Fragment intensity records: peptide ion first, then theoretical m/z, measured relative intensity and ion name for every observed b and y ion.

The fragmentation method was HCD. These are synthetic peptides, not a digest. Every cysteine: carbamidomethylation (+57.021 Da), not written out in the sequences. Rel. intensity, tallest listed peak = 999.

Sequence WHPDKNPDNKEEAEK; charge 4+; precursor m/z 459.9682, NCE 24
147.113; 30 y1
324.146; 360 b2
347.193; 20 y3
353.837; 100 y9(3+)
389.685; 20 b6(2+)
391.851; 20 y10(3+)
424.211; 150 y7(2+)
434.549; 10 y11(3+)
476.235; 30 y4
481.725; 20 y8(2+)
495.725; 40 b8(2+)
505.242; 999 y13(3+)
521.239; 20 b13(3+)
530.251; 290 y9(2+)
536.225; 10 b4
550.929; 100 y14(3+)
564.253; 10 b14(3+)
587.273; 30 y10(2+)
605.278; 40 y5
651.320; 20 y11(2+)
664.320; 40 b5
708.834; 40 y12(2+)
757.360; 10 y13(2+)
847.416; 10 y7

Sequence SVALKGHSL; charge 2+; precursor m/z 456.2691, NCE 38
110.071; 290 immonium H
132.102; 240 y1
187.108; 999 b2
219.134; 180 y2
258.145; 320 b3
327.700; 60 y6(2+)
347.206; 40 b7(2+)
356.193; 360 y3
363.219; 90 y7(2+)
413.214; 390 y4
541.309; 599 y5
654.393; 220 y6
693.404; 40 b7
725.430; 480 y7

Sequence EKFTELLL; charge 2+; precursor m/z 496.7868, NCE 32
132.102; 999 y1
245.186; 609 y2
258.145; 160 b2
405.213; 90 b3
506.261; 80 b4
635.304; 250 b5
748.388; 599 b6
861.472; 160 b7

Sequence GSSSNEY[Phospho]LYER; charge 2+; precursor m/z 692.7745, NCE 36
145.061; 150 b2
175.119; 709 y1
304.162; 390 y2
467.225; 699 y3
533.716; 30 y7(2+)
580.309; 739 y4
823.339; 999 y5
952.381; 569 y6
1066.424; 450 y7
1153.456; 260 y8
1240.488; 110 y9

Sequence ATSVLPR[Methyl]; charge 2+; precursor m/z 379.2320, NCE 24
173.092; 260 b2
189.135; 40 y1
249.674; 10 y4(2+)
286.187; 230 y2
293.190; 20 y5(2+)
343.713; 30 y6(2+)
359.193; 10 b4
399.271; 490 y3
498.340; 240 y4
585.372; 999 y5
686.420; 30 y6

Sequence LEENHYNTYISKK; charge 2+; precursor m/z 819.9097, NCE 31
147.113; 240 y1
243.134; 260 b2
275.208; 270 y2
362.240; 999 y3
372.177; 120 b3
475.324; 230 y4
577.304; 480 y9(2+)
623.278; 250 b5
634.325; 190 y10(2+)
698.846; 460 y11(2+)
786.342; 180 b6
853.478; 480 y7
1001.432; 170 b8
1016.541; 669 y8
1153.600; 210 y9
1164.496; 769 b9
1277.580; 569 b10

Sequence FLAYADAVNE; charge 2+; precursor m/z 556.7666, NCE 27
148.060; 629 y1
261.160; 360 b2
262.103; 999 y2
332.197; 250 b3
361.172; 70 y3
495.260; 50 b4
547.236; 20 y5
566.297; 80 b5
618.273; 20 y6
681.324; 190 b6
752.361; 460 b7
851.430; 70 b8

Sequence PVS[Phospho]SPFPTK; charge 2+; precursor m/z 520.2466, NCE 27
147.113; 310 y1
197.128; 579 b2
248.160; 200 y2
345.213; 999 y3
364.127; 280 b3
451.159; 90 b4
492.282; 70 y4
548.212; 20 b5
589.334; 400 y5
676.366; 300 y6
695.280; 310 b6
843.365; 689 y7
893.380; 30 b8
942.433; 80 y8

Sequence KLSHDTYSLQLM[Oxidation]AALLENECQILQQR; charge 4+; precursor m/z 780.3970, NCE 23
175.119; 200 y1
272.664; 40 y4(2+)
303.178; 360 y2
393.235; 30 y6(2+)
423.211; 30 b7(2+)
431.236; 699 y3
466.727; 70 b8(2+)
473.250; 160 y7(2+)
523.269; 80 b9(2+)
537.772; 50 y8(2+)
544.320; 999 y4
581.304; 30 b5
587.299; 260 b10(2+)
594.793; 70 y9(2+)
601.322; 50 b16(3+)
643.841; 260 b11(2+)
644.336; 240 b17(3+)
657.404; 490 y5
659.314; 50 y10(2+)
682.352; 70 b6
715.856; 90 y11(2+)
717.358; 190 b12(2+)
725.365; 260 b19(3+)
752.877; 210 b13(2+)
772.398; 280 y12(2+)
785.463; 410 y6
788.395; 460 b14(2+)
821.395; 70 b21(3+)
844.937; 579 b15(2+)
859.089; 50 b22(3+)
901.479; 380 b16(2+)
932.447; 30 b8
945.493; 340 y7
966.001; 290 b17(2+)
973.495; 50 y16(2+)
1023.022; 140 b18(2+)
1045.531; 150 b9
1074.536; 70 y8
1087.544; 250 b19(2+)
1167.559; 110 b20(2+)
1173.590; 80 b10
1188.579; 90 y9
1231.588; 200 b21(2+)
1286.674; 40 b11
1288.130; 120 b22(2+)

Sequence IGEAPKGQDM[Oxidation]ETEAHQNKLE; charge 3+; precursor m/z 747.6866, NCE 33
148.060; 300 y1
171.113; 779 b2
261.145; 320 y2
300.155; 999 b3
371.193; 509 b4
384.704; 140 y6(2+)
389.239; 100 y3
420.222; 50 y7(2+)
448.727; 90 b9(2+)
503.282; 130 y4
535.267; 120 y9(2+)
631.341; 170 y5
673.306; 160 y11(2+)
730.820; 60 y12(2+)
768.400; 280 y6
781.420; 100 b8
805.859; 270 b15(2+)
823.360; 90 y14(2+)
839.437; 180 y7
869.889; 80 b16(2+)
887.407; 150 y15(2+)
896.447; 310 b9
926.910; 210 b17(2+)
935.934; 380 y16(2+)
968.480; 160 y8
971.452; 90 y17(2+)
990.958; 180 b18(2+)
1043.483; 70 b10
1064.484; 180 y19(2+)
1069.527; 130 y9
1198.570; 70 y10
1345.605; 60 y11

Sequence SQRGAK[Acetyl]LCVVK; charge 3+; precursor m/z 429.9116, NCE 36
147.113; 999 y1
186.603; 40 b3(2+)
216.098; 170 b2
246.181; 979 y2
335.685; 240 b6(2+)
345.250; 310 y3
372.199; 280 b3
392.227; 30 b7(2+)
429.220; 180 b4
430.257; 110 y7(2+)
500.258; 689 b5
505.280; 819 y4
536.818; 130 y9(2+)
600.848; 40 y10(2+)
618.364; 519 y5
670.363; 679 b6
783.447; 230 b7
788.470; 100 y6
916.528; 40 y8
943.478; 100 b8

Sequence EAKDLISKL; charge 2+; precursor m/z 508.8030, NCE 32
132.102; 687 y1
201.087; 156 b2
260.197; 999 y2
347.229; 983 y3
408.763; 453 y7(2+)
443.256; 983 b8(2+)
444.209; 265 b4
444.282; 437 y8(2+)
460.313; 328 y4
557.293; 437 b5
573.397; 343 y5
670.377; 375 b6
688.424; 671 y6
757.409; 375 b7
816.519; 359 y7
885.504; 172 b8

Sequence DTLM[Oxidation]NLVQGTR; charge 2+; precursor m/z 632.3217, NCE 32
175.119; 180 y1
217.082; 220 b2
276.167; 60 y2
330.166; 160 b3
333.188; 509 y3
461.247; 729 y4
467.742; 60 y8(2+)
477.201; 130 b4
524.284; 80 y9(2+)
560.315; 999 y5
673.399; 360 y6
704.328; 110 b6
787.442; 979 y7
803.397; 10 b7
934.477; 450 y8
1047.562; 60 y9